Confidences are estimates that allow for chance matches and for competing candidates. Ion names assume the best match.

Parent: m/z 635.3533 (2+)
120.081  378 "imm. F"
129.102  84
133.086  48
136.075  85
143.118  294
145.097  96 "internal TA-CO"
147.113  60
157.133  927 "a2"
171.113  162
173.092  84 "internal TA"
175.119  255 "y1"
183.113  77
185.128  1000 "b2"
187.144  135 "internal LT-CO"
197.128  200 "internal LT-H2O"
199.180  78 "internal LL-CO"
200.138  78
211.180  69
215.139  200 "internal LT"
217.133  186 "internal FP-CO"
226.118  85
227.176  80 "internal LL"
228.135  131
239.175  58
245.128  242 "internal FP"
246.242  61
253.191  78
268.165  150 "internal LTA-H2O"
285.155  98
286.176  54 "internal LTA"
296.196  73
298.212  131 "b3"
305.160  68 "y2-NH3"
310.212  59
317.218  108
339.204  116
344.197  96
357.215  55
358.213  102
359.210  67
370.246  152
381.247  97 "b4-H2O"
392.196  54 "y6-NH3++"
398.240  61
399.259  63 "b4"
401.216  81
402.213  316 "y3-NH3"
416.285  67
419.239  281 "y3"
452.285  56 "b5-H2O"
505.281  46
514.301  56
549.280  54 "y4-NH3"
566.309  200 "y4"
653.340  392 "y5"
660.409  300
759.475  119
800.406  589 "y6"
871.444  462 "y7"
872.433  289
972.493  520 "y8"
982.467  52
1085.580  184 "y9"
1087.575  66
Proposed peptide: ALLTAFSFPFR
Confidence: 99%
Formula: C63H92N14O14 | Calculated mass: 1268.6917 Da | Backbone bonds with an ion: 8 of 10 | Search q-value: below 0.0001 | Stretches of unproven order: A1-L2, P9-F10

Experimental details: The protease here was trypsin. The measurements were made on Q Exactive.